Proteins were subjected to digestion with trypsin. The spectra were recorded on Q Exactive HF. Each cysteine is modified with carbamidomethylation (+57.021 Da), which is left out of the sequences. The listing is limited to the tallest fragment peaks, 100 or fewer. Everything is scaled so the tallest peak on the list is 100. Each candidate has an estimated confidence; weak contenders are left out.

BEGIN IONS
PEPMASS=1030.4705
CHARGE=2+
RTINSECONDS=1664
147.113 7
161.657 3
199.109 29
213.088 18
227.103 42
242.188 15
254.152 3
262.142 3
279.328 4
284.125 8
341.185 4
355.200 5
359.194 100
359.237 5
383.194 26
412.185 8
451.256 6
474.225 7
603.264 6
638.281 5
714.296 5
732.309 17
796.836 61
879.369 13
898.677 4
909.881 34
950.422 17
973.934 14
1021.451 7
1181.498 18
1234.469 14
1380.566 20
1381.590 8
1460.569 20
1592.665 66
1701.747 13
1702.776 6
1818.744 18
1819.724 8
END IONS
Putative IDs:
1. LKPEPDAQCAAFQ[Deamidated]EDPDK (near certain, 99%)
Chemical formula: C88H134N22O33S; Explained intensity: 85%; Backbone bonds with an ion: 14 of 17; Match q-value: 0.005; Precursor neutral mass: 2058.926 Da; Order not fixed by the main ion series: P3-E4, P5-D6, A7-Q8
Labelled peaks: 147.113 (y(1)+) | 199.109 (internal PE-CO) | 213.088 (internal PD) | 227.103 (internal PE) | 242.188 (b(2)+) | 262.142 (y(2)+) | 284.125 (internal PDA) | 341.185 (y(3)-H2O+) | 355.200 (internal KPE) | 359.194 (y(3)+) | 412.185 (internal PDAQ) | 451.256 (b(4)-NH3+) | 474.225 (y(4)+) | 603.264 (y(5)+) | 638.281 (internal PEPDAQ) | 714.296 (y(6)-H2O+) | 732.309 (y(6)+) | 796.836 (y(14)++) | 879.369 (y(7)+) | 909.881 (y(16)++) | 950.422 (y(8)+) | 973.934 (y(17)++) | 1021.451 (y(9)+) | 1181.498 (y(10)+) | 1380.566 (y(12)+) | 1592.665 (y(14)+) | 1701.747 (b(15)+) | 1818.744 (y(16)+)